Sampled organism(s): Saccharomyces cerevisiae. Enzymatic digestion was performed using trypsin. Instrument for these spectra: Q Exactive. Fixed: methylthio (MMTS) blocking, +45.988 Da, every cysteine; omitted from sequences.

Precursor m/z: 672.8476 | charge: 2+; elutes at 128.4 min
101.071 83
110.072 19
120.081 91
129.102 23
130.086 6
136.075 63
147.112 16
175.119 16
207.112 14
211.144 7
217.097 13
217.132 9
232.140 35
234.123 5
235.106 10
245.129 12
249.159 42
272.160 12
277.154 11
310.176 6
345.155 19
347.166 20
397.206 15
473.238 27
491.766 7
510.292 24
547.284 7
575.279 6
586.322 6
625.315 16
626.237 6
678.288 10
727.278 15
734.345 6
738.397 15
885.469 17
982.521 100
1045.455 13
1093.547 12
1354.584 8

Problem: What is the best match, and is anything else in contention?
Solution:
1. FSQPFLDISYK, 0.99

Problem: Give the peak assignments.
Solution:
101.071	imm(Q)
120.081	imm(F)
129.102	y1-18
130.086	y1-17
136.075	imm(Y)
147.112	y1
207.112	a2
217.097	b2-18
217.132	internal PF-28
235.106	b2
245.129	internal PF
310.176	y2
345.155	b3-18
397.206	y3
473.238	internal PFLD
491.766	y8^2
510.292	y4
547.284	y9-17^2
586.322	internal PFLDI
625.315	y5
738.397	y6
885.469	y7
982.521	y8
1093.547	y9-17

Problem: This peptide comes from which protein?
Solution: E4 ubiquitin-protein ligase UFD2 (UFD2, P54860), residues 322 to 332.